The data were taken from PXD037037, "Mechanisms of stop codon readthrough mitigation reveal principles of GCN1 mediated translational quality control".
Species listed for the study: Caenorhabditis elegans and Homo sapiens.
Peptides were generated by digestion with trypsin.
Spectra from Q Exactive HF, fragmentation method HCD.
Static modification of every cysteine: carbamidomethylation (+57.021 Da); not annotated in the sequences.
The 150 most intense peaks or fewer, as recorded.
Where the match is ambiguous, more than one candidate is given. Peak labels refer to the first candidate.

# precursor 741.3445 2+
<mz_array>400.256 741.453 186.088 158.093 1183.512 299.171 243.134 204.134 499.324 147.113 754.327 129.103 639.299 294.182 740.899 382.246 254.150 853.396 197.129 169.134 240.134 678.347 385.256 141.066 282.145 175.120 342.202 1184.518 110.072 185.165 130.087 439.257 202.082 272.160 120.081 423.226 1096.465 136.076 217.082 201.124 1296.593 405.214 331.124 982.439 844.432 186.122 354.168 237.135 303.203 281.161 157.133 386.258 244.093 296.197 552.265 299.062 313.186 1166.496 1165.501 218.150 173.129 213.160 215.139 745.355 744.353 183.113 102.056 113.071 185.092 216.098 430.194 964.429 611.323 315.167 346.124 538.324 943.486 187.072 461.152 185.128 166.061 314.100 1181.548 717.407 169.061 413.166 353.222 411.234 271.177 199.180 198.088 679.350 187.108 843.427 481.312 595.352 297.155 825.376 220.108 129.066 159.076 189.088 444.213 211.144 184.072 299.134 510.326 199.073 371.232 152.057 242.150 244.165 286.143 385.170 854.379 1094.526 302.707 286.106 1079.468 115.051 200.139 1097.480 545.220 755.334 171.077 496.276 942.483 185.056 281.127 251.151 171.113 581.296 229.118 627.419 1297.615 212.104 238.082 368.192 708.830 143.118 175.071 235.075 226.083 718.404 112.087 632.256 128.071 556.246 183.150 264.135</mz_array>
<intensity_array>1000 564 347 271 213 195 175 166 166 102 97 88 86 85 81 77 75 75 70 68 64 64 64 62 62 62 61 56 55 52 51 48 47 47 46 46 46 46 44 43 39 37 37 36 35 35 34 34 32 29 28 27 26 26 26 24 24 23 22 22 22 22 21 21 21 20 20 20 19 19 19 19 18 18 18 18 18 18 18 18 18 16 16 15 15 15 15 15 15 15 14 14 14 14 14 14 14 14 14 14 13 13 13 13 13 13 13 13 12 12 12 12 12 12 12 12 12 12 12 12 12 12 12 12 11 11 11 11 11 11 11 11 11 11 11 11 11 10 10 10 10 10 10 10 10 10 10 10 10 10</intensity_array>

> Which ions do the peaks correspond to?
{"102.056": "E immonium", "120.081": "F immonium", "129.103": "y1-H2O", "130.087": "y1-NH3", "147.113": "y1", "158.093": "a2", "169.061": "b2-NH3", "186.088": "b2", "254.150": "int. AIS-H2O", "271.177": "a3", "272.160": "int. AIS", "281.161": "b3-H2O", "282.145": "b3-NH3", "294.182": "y2", "297.155": "int. ISN-H2O", "299.171": "b3", "315.167": "int. ISN", "331.124": "int. SNE", "346.124": "int. SEE", "368.192": "b4-H2O", "405.214": "y3-H2O", "423.226": "y3", "430.194": "int. SNEV", "444.213": "int. ISNE", "461.152": "int. DSEE", "552.265": "y4", "639.299": "y5", "754.327": "y6", "755.334": "y6 isotope", "825.376": "b8-H2O", "853.396": "y7", "964.429": "y8-H2O", "982.439": "y8", "1165.501": "y10-H2O", "1166.496": "y10-NH3", "1183.512": "y10", "1184.518": "y10 isotope", "1296.593": "y11"}

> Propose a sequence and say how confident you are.
  NAISNEVDSEEFK (99%)

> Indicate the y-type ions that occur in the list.
y1, y2, y3, y4, y5, y6, y7, y8, y10 and y11.

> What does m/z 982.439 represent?
m/z 982.439 is labelled y8, which refers to the last 8 residues (EVDSEEFK), charge 1+.

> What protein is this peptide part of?
E3 SUMO-protein ligase NSE2 (CELE_ZK1248.11, Q23420, Caenorhabditis elegans), residues 30 to 42.